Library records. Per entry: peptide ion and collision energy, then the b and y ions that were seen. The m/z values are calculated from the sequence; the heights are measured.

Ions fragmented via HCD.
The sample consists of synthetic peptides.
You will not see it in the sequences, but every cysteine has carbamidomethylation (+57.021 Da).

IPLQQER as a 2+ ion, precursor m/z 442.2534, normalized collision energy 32
175.119[150] <y1+>, 211.144[250] <b2+>, 304.162[30] <y2+>, 337.185[30] <y5++>, 385.711[1000] <y6++>,
432.220[160] <y3+>, 560.279[730] <y4+>, 673.363[760] <y5+>, 770.416[640] <y6+>

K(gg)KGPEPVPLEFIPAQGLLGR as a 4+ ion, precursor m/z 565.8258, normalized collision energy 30
175.119[20] <y1+>, 186.124[30] <b2++>, 232.140[60] <y2+>, 322.198[20] <y6++>, 327.682[10] <b5++>,
345.224[90] <y3+>, 371.240[30] <b2+>, 376.208[150] <b6++>, 397.224[20] <b10+++>, 406.243[790] <y8++>,
425.743[150] <b7++>, 458.309[40] <y4+>, 462.785[30] <y9++>, 474.269[60] <b8++>, 515.330[340] <y5+>,
530.811[110] <b9++>, 595.332[590] <b10++>, 643.389[260] <y6+>, 654.357[80] <b5+>, 668.867[590] <b11++>,
705.909[40] <y13++>, 714.426[170] <y7+>, 725.409[160] <b12++>, 751.410[10] <b6+>, 809.454[10] <b14++>,
811.478[1000] <y8+>, 850.478[310] <b7+>, 924.562[20] <y9+>, 1071.631[10] <y10+>, 1189.658[30] <b10+>,
1200.674[10] <y11+>, 1336.726[10] <b11+>

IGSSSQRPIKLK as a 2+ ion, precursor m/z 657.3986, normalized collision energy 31
147.113[510] <y1+>, 171.113[230] <b2+>, 258.145[160] <b3+>, 260.197[460] <y2+>, 388.292[160] <y3+>,
527.804[420] <b10++>, 528.830[100] <y9++>, 572.346[210] <y10++>, 584.346[1000] <b11++>, 598.429[130] <y5+>,
600.857[470] <y11++>, 716.369[160] <b7+>, 754.530[80] <y6+>, 882.588[100] <y7+>, 926.505[350] <b9+>,
969.620[130] <y8+>, 1054.600[760] <b10+>, 1056.652[120] <y9+>, 1167.684[310] <b11+>, 1200.706[170] <y11+>

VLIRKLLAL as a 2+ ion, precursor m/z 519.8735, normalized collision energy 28
132.102[286] <y1+>, 203.139[835] <y2+>, 213.160[780] <b2+>, 316.223[132] <y3+>, 326.244[55] <b3+>,
362.266[121] <b6++>, 413.797[286] <y7++>, 418.808[561] <b7++>, 454.326[923] <b8++>, 470.339[428] <y8++>,
482.345[99] <b4+>, 557.402[55] <y5+>, 610.440[198] <b5+>, 713.503[154] <y6+>, 723.524[615] <b6+>,
826.587[670] <y7+>, 836.608[1000] <b7+>, 907.645[187] <b8+>, 939.671[132] <y8+>

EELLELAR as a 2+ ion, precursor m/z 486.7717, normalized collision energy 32
175.119[210] <y1+>, 246.156[160] <y2+>, 259.092[280] <b2+>, 301.187[40] <y5++>, 359.240[440] <y3+>,
372.177[50] <b3+>, 488.283[1000] <y4+>, 601.367[740] <y5+>, 714.451[490] <y6+>, 843.493[40] <y7+>

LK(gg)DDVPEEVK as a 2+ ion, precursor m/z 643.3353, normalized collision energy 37
147.113[240] <y1+>, 246.181[240] <y2+>, 356.229[50] <b2+>, 375.224[120] <y3+>, 471.256[50] <b3+>,
504.266[70] <y4+>, 586.283[40] <b4+>, 586.793[40] <y9++>, 601.319[1000] <y5+>, 700.388[250] <y6+>,
815.415[150] <y7+>, 911.447[40] <b7+>, 930.441[520] <y8+>, 1040.490[40] <b8+>, 1172.579[40] <y9+>

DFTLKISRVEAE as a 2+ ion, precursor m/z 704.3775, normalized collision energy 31
148.060[220] <y1+>, 219.098[190] <y2+>, 263.103[350] <b2+>, 348.140[20] <y3+>, 364.150[670] <b3+>,
466.264[250] <y8++>, 477.234[80] <b4+>, 481.277[80] <b8++>, 522.806[170] <y9++>, 530.811[60] <b9++>,
573.330[360] <y10++>, 595.332[370] <b10++>, 603.310[90] <y5+>, 605.329[30] <b5+>, 630.851[210] <b11++>,
646.864[340] <y11++>, 690.342[590] <y6+>, 718.413[120] <b6+>, 803.426[1000] <y7+>, 805.445[30] <b7+>,
931.521[870] <y8+>, 961.547[40] <b8+>, 1044.605[290] <y9+>, 1060.615[30] <b9+>, 1145.652[170] <y10+>,
1189.658[30] <b10+>

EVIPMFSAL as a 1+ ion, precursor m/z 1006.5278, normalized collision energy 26
229.118[30] <b2+>, 342.202[30] <b3+>, 437.239[60] <y4+>, 439.255[30] <b4+>, 570.296[30] <b5+>,
665.333[1000] <y6+>, 717.364[70] <b6+>, 778.417[100] <y7+>, 804.396[40] <b7+>, 875.433[50] <b8+>

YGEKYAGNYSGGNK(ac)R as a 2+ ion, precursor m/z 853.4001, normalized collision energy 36
175.119[140] <y1+>, 221.092[240] <b2+>, 350.135[130] <b3+>, 478.230[120] <b4+>, 516.289[30] <y4+>,
573.310[170] <y5+>, 624.270[30] <b12++>, 641.293[180] <b5+>, 660.342[310] <y6+>, 678.836[120] <y12++>,
712.330[80] <b6+>, 823.406[220] <y7+>, 937.449[140] <y8+>, 994.470[810] <y9+>, 1065.507[1000] <y10+>,
1228.571[860] <y11+>, 1356.666[50] <y12+>

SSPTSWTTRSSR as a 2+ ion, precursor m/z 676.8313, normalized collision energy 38
175.071[140] <b2+>, 175.119[530] <y1+>, 262.151[100] <y2+>, 349.183[170] <y3+>, 354.193[20] <y6++>,
373.172[30] <b4+>, 447.233[100] <y7++>, 490.749[120] <y8++>, 541.273[70] <y9++>, 589.799[1000] <y10++>,
606.332[30] <y5+>, 633.315[270] <y11++>, 707.379[150] <y6+>, 893.459[110] <y7+>, 980.491[100] <y8+>,
1004.480[90] <b9+>, 1081.538[70] <y9+>, 1178.544[90] <b11+>

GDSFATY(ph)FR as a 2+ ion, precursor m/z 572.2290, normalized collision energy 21
173.056[40] <b2+>, 175.119[20] <y1+>, 260.088[150] <b3+>, 322.187[90] <y2+>, 369.155[30] <y5++>,
407.156[90] <b4+>, 442.689[130] <y6++>, 478.193[180] <b5+>, 486.205[240] <y7++>, 543.718[10] <y8++>,
565.217[260] <y3+>, 579.241[60] <b6+>, 666.265[760] <y4+>, 737.302[1000] <y5+>, 822.271[20] <b7+>,
884.370[150] <y6+>, 971.402[40] <y7+>